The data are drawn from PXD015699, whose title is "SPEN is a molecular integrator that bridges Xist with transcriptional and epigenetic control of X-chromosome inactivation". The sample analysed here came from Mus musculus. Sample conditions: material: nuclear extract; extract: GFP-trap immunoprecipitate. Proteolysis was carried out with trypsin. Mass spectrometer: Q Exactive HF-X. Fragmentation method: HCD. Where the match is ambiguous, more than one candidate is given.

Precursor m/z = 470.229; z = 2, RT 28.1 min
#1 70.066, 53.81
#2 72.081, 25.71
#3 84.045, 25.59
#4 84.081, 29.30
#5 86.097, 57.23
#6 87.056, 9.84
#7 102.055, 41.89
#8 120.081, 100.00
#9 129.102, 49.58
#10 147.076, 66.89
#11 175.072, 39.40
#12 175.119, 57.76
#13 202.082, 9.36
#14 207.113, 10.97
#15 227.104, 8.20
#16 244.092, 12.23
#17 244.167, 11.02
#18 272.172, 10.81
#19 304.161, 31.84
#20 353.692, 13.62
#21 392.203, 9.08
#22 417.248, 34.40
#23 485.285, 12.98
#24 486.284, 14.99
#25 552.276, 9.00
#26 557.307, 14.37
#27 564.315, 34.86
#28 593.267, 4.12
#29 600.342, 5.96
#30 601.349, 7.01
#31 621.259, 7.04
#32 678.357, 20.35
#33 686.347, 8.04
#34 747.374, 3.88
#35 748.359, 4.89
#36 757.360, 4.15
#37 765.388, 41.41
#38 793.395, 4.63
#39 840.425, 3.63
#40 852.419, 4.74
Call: SSSNFIER, secure
PTMs: none
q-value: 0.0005
Species: Mus musculus
Observed mass: 938.443 Da
Residues whose order the peaks leave open: none
Peak annotations: [(120.081, "imm F"), (147.076, "a2"), (175.119, "y1"), (86.097, "imm L/I"), (102.055, "imm E"), (765.388, "y6"), (175.072, "b2"), (564.315, "y4"), (417.248, "y3"), (304.161, "y2"), (84.045, "imm E-18"), (678.357, "y5"), (244.092, "b3-18"), (87.056, "imm N"), (202.082, "internal SN"), (748.359, "y6-17"), (852.419, "y7"), (747.374, "y6-18")]